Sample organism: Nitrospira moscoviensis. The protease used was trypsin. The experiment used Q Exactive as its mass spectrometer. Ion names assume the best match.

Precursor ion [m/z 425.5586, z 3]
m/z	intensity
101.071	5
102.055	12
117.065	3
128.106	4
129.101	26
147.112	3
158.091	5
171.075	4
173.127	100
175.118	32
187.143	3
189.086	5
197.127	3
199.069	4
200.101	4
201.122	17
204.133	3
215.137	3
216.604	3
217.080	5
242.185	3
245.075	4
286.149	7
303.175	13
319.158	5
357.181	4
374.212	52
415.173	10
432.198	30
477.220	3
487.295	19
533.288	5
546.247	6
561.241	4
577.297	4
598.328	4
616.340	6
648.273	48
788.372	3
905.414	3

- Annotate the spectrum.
  101.071,immonium Q
102.055,immonium E
158.091,y1-NH3
175.118,y1
242.185,b2
286.149,y2-NH3
303.175,y2
357.181,y3-NH3
374.212,y3
487.295,y4
598.328,y5-H2O
616.340,y5
788.372,b7

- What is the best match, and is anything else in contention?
  IKQSSDELAQR - very strong, 99%

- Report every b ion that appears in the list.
  b2 and b7.

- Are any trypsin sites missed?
  Missed sites: 1, after K2.

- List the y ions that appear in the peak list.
  y1, y2, y3, y4 and y5.